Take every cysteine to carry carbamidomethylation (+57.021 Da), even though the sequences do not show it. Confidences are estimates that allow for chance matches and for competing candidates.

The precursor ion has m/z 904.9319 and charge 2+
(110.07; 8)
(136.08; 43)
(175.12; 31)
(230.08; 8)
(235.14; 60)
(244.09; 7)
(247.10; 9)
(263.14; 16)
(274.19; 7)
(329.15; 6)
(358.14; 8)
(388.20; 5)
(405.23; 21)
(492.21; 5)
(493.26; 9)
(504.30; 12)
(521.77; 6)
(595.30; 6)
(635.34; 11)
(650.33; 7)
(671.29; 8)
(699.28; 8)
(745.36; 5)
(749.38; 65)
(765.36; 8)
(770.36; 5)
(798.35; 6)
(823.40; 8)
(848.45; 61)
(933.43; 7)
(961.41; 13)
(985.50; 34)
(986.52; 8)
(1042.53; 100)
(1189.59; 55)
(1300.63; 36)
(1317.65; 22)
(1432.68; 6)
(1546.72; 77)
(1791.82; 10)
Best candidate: YVGGDQFGHVNMVMVR (99%)
Mods: none
Monoisotopic mass: 1807.8498 Da
Precursor mass error: -0.3 ppm
Backbone bonds with an ion: 15 of 15
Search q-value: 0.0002
Order not shown by the fragments: none
Labelled peaks:
175.12: y1
274.19: y2
405.23: y3
504.30: y4
635.34: y5
749.38: y6
848.45: y7
985.50: y8
493.26: y8^2
1042.53: y9
521.77: y9^2
1189.59: y10
595.30: y10^2
1317.65: y11
1432.68: y12
745.36: y13^2
1546.72: y14
823.40: y15^2
263.14: b2
492.21: b5
961.41: b9
388.20: y3-NH3
1300.63: y11-NH3
765.36: y14-NH3^2
235.14: a2
230.08: internal GGD
244.09: internal DQ
329.15: internal VGGD
358.14: internal GGDQ
110.07: imm(H)
136.08: imm(Y)

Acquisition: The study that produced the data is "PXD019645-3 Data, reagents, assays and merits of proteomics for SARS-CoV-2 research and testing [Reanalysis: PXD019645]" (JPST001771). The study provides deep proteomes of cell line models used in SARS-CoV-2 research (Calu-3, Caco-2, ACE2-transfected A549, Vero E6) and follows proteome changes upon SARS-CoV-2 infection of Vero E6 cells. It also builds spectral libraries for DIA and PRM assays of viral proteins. The sample: material: cells. enzyme=trypsin. Acquisition instrument: Orbitrap Fusion Lumos.